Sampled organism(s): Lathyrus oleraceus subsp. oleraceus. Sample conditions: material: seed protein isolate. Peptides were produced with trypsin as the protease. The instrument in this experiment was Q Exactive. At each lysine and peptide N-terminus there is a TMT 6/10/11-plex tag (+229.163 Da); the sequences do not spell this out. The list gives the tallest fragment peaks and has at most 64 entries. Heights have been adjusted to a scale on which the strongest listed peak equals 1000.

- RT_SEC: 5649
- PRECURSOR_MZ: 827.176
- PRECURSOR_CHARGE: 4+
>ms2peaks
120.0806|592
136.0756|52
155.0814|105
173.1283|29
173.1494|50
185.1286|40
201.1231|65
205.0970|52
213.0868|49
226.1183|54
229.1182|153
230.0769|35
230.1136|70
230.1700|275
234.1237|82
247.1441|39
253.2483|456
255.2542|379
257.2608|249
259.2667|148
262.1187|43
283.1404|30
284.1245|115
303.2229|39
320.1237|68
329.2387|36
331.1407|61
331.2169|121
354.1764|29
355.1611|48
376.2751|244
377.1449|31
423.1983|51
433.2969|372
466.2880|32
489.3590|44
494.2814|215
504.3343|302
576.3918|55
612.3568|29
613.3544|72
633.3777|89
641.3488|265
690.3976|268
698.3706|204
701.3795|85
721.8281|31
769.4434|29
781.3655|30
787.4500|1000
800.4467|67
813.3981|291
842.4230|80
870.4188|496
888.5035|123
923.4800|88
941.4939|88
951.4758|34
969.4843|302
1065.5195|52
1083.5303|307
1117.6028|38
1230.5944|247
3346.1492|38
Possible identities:
1. TYFGN[Deamidated]GVNFGDGFVEVLAATQTPGEAGK | 99%
Theoretical neutral mass: 3304.6658 Da | Matched intensity: 77% | Backbone bonds with an ion: 17 of 27 | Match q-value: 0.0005 | Neutral mass: 3304.675 Da
Explained peaks: y1 (376.2751); y2 (433.2969); y3 (504.3343); y4 (633.3777); y5 (690.3976); y6 (787.4500); y7 (888.5035); y9 (1117.6028); b1 (331.2169); b2 (494.2814); b3 (641.3488); b4 (698.3706); b5 (813.3981); b6 (870.4188); b7 (969.4843); b8 (1083.5303); b9 (1230.5944); y6-H2O (769.4434); b7-H2O (951.4758); b8-H2O (1065.5195); a1 (303.2229); a2 (466.2880); a3 (613.3544); a6 (842.4230); a7 (941.4939); PG internal (155.0814); LA internal (185.1286); VE-CO internal (201.1231); FG internal (205.0970); VE internal (229.1182); GN[Deamidated]G internal (230.0769); TQ internal (230.1136); NF-CO internal (234.1237); FV internal (247.1441); NF internal (262.1187); PGE internal (284.1245); FGN[Deamidated] internal (320.1237); PGEA internal (355.1611); FGN[Deamidated]G internal (377.1449); imm(F) (120.0806); imm(Y) (136.0756); tag ion (230.1700)